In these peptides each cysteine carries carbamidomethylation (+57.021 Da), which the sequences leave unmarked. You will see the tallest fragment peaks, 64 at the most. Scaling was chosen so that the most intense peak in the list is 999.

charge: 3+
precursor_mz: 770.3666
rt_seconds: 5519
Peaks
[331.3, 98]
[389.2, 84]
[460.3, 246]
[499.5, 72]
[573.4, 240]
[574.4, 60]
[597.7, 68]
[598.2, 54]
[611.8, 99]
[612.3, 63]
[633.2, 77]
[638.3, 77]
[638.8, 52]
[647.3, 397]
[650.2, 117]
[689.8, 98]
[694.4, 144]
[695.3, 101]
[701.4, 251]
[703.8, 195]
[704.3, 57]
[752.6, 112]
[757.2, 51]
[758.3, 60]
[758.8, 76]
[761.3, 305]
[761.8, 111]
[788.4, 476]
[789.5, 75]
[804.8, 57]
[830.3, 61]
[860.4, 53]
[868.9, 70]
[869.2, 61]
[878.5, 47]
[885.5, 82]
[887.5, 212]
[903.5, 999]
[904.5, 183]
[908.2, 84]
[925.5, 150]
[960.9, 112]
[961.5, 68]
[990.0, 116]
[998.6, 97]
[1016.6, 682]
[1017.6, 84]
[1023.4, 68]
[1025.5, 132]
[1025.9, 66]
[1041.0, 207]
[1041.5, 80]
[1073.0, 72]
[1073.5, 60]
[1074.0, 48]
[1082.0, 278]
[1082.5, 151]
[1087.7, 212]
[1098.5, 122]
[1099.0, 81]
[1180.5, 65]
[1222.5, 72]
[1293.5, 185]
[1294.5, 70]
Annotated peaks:
m/z 331.3: y3+ +ALK
m/z 460.3: y4+ +E
m/z 573.4: y5+ +L
m/z 701.4: y6+ +Q
m/z 788.4: y7+ +S
m/z 903.5: y8+ +D
m/z 1016.6: y9+ +L
m/z 1087.7: y10+ +A
m/z 887.5: y16++
m/z 960.9: y17++ +F
m/z 1041.0: y18++ +C
m/z 694.4: y18+++
m/z 1098.5: y19++ +D
m/z 389.2: b3+ +LDC
m/z 650.2: b5+ +FN
m/z 908.2: b7+ +EE
m/z 1023.4: b8+ +D
m/z 1222.5: b10+ +KA
m/z 611.8: b10++
m/z 1293.5: b11+ +A
m/z 647.3: b11++
m/z 703.8: b12++ +L
m/z 761.8: b13++ +D
m/z 804.8: b14++ +S
m/z 868.9: b15++ +Q
m/z 925.5: b16++ +L
m/z 990.0: b17++ +E
m/z 1025.5: b18++ +A
m/z 1082.0: b19++ +L
m/z 885.5: y8-H2O+
m/z 998.6: y9-H2O+
m/z 878.5: y16-H2O++
m/z 633.2: b5-NH3+
m/z 638.3: b11-H2O++
m/z 1073.0: b19-H2O++
m/z 574.4: y5+ M+1
m/z 789.5: y7+ M+1
m/z 904.5: y8+ M+1
m/z 1017.6: y9+ M+1
m/z 1294.5: b11+ M+1
Peptide matches:
1) LDCFNEEDKAALDSQLEALK, 0.99
PTMs: only the fixed ones; Calculated mass: 2308.0893 Da; Error: -4.9 ppm; Explained intensity: 78%; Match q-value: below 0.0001; Protein: cGMP-dependent protein kinase (AB1Y20_012674, A0AB34ILH4); Measured neutral mass: 2308.078 Da

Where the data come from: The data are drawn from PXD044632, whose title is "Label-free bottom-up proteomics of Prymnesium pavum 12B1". Sample origin: Prymnesium parvum. Sample details: strain: 12B1; material: lyophilized cell pellet; extract: tryptic peptides (urea/SDS lysate). Digestion of the proteins employed trypsin. The instrument was Orbitrap Fusion, and the fragmentation method was CID. Fragment tolerance: 0.5 m/z.